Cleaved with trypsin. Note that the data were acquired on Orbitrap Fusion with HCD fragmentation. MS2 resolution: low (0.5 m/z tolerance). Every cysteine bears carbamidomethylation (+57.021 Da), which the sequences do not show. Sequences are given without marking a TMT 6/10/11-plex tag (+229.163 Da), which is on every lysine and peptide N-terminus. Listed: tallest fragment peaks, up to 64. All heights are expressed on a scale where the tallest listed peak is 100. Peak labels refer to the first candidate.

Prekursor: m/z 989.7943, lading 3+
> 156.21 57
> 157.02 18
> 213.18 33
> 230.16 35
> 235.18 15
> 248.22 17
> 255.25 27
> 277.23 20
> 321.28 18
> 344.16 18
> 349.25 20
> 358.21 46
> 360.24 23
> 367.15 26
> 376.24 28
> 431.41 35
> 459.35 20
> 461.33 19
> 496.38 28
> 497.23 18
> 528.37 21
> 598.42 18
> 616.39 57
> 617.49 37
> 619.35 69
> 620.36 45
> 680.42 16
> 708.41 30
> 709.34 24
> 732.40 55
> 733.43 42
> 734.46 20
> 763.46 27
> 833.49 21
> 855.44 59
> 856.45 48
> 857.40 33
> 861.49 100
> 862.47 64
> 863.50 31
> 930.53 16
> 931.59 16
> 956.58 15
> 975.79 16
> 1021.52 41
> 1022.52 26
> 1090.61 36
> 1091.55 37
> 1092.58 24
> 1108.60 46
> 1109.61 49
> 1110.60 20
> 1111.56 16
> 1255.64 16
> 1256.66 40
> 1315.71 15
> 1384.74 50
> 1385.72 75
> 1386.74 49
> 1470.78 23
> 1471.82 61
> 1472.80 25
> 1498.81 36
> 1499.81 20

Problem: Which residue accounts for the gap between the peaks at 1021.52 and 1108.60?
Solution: Gap of 87.08 observed, consistent with residue mass 87.03 for serine (S).

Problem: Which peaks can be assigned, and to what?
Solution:
y1 156.21
y2 255.25
y5 616.39
y6 763.46
y9 1111.56
y12 1470.78
y15²⁺ 930.53
b1 358.21
b2 459.35
b3 619.35
b4 732.40
b5 861.49
b6 1021.52
b7 1108.60
b8 1255.64
b9 1384.74
b12²⁺ 855.44
y5-H2O 598.42
b7-NH3 1091.55
a2 431.41
a5 833.49
b5+i 862.47
b6+i 1022.52
b7-NH3+i 1092.58

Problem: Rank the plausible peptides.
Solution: QTCLECSFEIPDFPNHFPTYVH
Conf.: 99%
Not ruled out: none found

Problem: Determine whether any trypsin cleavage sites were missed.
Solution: No site was missed.